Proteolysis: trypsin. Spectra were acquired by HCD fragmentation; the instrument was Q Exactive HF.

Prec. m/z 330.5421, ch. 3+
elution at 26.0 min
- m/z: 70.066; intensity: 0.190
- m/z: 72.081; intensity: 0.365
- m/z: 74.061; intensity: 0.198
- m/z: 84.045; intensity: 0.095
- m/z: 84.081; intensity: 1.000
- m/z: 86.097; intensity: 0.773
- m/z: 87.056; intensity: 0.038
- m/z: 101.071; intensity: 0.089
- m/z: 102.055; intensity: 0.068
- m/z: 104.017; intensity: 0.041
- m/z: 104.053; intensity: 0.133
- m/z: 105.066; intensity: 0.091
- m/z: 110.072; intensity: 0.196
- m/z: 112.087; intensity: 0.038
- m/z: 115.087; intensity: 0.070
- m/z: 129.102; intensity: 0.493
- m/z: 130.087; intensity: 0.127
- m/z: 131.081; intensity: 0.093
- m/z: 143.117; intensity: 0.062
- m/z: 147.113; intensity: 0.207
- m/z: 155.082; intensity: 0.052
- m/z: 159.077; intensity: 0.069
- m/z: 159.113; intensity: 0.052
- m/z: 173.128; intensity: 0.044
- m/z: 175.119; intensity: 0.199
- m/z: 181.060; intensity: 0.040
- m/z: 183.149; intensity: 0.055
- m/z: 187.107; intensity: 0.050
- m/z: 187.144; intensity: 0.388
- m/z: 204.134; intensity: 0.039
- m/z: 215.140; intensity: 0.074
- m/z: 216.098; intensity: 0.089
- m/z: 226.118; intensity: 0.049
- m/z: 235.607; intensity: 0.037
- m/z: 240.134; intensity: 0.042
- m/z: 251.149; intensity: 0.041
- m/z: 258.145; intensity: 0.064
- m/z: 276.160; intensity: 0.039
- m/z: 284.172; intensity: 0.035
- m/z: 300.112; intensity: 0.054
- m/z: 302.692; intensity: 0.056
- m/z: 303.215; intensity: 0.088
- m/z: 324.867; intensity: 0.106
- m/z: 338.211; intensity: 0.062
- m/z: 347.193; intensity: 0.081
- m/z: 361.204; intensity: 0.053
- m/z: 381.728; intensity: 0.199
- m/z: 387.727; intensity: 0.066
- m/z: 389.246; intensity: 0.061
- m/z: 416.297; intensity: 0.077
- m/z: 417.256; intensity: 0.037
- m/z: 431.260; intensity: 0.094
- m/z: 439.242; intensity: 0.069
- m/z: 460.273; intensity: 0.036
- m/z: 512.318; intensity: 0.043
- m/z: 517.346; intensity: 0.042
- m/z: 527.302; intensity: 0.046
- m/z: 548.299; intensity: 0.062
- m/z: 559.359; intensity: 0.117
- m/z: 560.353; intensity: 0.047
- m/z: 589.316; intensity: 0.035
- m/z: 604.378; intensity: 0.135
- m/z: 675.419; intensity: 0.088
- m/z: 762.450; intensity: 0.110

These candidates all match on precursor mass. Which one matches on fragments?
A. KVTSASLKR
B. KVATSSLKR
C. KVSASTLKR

Candidate C. Matched b and y ions: 6 for A, 6 for B and 11 for C.

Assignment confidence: 0.99
Annotation: {"V immonium": 72.08, "T immonium": 74.06, "K-NH3 immonium": 84.08, "L/I immonium": 86.10, "R-NH3 immonium": 112.09, "y1": 175.12, "internal VSA-H2O": 240.13, "internal VSA": 258.15, "y5^2": 302.69, "y2": 303.22, "precursor-NH3^3": 324.87, "y6^2": 338.21, "y7^2": 381.73, "y3": 416.30, "y8^2": 431.26, "y4": 517.35, "y5": 604.38, "y6": 675.42, "y7": 762.45}